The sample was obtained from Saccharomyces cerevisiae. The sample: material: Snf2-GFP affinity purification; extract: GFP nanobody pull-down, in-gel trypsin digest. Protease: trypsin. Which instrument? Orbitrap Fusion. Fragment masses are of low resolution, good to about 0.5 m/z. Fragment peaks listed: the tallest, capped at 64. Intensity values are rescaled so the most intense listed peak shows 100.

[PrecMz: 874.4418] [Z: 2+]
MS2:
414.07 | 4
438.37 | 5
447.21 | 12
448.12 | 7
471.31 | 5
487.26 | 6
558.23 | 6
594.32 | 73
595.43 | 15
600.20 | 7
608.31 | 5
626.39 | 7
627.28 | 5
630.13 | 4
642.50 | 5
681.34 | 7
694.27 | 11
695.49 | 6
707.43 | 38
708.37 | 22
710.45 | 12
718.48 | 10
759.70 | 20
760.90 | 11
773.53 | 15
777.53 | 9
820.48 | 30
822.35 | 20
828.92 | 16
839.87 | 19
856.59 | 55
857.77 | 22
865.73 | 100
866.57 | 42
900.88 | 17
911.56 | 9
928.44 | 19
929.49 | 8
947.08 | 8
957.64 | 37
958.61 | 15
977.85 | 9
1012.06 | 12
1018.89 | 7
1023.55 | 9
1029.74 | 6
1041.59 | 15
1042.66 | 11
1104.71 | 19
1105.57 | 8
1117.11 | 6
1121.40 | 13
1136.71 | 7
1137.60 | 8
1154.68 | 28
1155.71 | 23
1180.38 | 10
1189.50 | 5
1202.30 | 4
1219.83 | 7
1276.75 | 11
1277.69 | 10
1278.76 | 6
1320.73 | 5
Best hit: ETLQD(cam)FHLIFSNAR
Certainty: 65%
Other candidates: E(cam)TLQDFHLIFSNAR (5%)
Same sequence; the site is what is uncertain.
Interpreted peaks (best match): 865.73 p-H2O 2+ | 594.32 y5 | 707.43 y6 | 957.64 y8 | 820.48 y7 | 1154.68 b9 | 1155.71 b9 M+1 | 708.37 y6 M+1 | 759.70 y12 2+ | 1104.71 y9 | 928.44 b7 | 1041.59 b8 | 595.43 y5 M+1 | 958.61 y8 M+1 | 447.21 y4 | 1276.75 y10 | 1042.66 b8 M+1 | 1277.69 y10 M+1 | 1023.55 b8-H2O | 1137.60 b9-NH3 | 1105.57 y9 M+1 | 929.49 b7 M+1 | 1136.71 b9-H2O | 626.39 b5-H2O